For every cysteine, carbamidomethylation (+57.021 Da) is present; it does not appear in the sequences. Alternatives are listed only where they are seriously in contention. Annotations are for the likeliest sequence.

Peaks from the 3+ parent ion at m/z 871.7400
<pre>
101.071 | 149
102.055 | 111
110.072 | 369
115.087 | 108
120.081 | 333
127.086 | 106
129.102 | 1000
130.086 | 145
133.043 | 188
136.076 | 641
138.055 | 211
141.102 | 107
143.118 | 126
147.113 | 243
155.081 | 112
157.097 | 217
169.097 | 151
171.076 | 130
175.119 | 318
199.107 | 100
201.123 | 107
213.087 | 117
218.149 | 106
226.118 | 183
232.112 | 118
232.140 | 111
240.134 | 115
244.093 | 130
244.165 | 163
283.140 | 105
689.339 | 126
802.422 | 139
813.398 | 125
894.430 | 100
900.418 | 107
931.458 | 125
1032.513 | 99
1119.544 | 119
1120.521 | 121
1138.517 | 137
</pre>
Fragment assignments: 147.113 [y1], 218.149 [y2], 689.339 [y6], 802.422 [y7], 931.458 [y8], 1032.513 [y9], 1119.544 [y10], 157.097 [b2], 813.398 [b8], 900.418 [b9], 130.086 [y1-NH3], 201.123 [y2-NH3], 1120.521 [y20-NH3 2+], 129.102 [a2], 244.093 [int(DQ)], 101.071 [Imm-Q], 102.055 [Imm-E], 133.043 [Imm-C(cam)], 136.076 [Imm-Y]
Proposed sequence: GVAERDQGSYTCVASTELDQDLAK (confidence 90%)
Molecular formula: C107H173N31O43S
Precursor error: -1.6 ppm
Backbone bonds with an ion: 10 of 23
From protein: Neurofascin (NFASC, O94856)
Location: 581-604
Species: Homo sapiens
Observed mass: 2612.198 Da
Order taken from the database: G1-V2, A3-G8, Y10-A14, D19-L22

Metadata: Sample: Homo sapiens. The study profiles proteomes of primary human endothelial cells and fibroblasts activated with interleukin 1-beta, fractionated into secreted, cytoplasmic and nuclear proteins, to define cell type-specific inflammatory signatures. This dataset holds the cytoplasmic fraction of untreated (control) normal human dermal fibroblasts, with biological and technical replicates. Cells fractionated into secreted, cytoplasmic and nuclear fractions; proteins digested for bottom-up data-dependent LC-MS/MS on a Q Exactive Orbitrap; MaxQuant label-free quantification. Conditions of this sample: material: primary fibroblasts; treatment: untreated control; extract: cytoplasmic fraction; method: LC-MS/MS data-dependent, Q Exactive, label-free. Fragmentation type: HCD.